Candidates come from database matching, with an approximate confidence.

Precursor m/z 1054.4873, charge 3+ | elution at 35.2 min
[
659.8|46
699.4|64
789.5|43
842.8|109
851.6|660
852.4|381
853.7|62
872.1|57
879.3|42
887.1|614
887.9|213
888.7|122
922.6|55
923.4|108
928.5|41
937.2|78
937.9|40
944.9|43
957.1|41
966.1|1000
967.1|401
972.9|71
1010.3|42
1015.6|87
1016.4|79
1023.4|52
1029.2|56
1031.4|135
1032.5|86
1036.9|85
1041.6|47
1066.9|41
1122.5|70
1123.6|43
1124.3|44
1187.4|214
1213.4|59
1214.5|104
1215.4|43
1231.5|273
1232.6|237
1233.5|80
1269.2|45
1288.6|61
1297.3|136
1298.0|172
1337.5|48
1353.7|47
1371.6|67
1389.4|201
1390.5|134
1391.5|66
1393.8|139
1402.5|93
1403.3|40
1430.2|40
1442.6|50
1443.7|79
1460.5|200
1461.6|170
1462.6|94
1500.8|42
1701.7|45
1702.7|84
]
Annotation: 1402.5 = y13 | 1701.7 = y16 +PDS | 851.6 = y16^2+ | 887.1 = y17^2+ +A | 922.6 = y18^2+ +A | 1122.5 = y22^2+ | 1187.4 = y23^2+ +E | 1297.3 = y25^2+ +GY | 1353.7 = y26^2+ +I | 1031.4 = b9 | 1231.5 = b11 +TV | 1389.4 = b13 +SA | 1460.5 = b14 +A | 937.9 = b18^2+ | 1023.4 = b20^2+ +GN | 1393.8 = b26^2+ | 1214.5 = b11-NH3 | 1371.6 = b13-H2O | 1442.6 = b14-H2O | 842.8 = y16-NH3^2+ or y16-H2O^2+ | 966.1 = y19^2+ or b19^2+ | 1015.6 = y20^2+ or y9 | 1032.5 = b9 iso1 | 1215.4 = b11-NH3 iso1 | 1232.6 = b11 iso1 | 1390.5 = b13 iso1 | 1461.6 = b14 iso1
Best hit: DNEPIGYEITVSAAPDSDGNTAYEYIASAK
Certainty: 0.90
PTMs: none; Precursor mass error: +1.3 ppm; Protein match: Phage tail protein (B2M23_11365, A0AAC9QY15); Species: Eubacterium limosum; Measured neutral mass: 3160.440 Da

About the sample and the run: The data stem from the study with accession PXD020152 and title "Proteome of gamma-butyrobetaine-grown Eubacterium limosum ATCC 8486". Biological source: Eubacterium limosum. Sample details: strain: ATCC 8486; genome: CP019962.1; material: cells; treatment: gamma-butyrobetaine as growth substrate; dose: 50 mM; medium: defined anaerobic low salt medium. The proteins had been digested by trypsin. Spectrometer: Orbitrap Fusion. Low-resolution MS/MS; allow 0.5 m/z on fragment masses.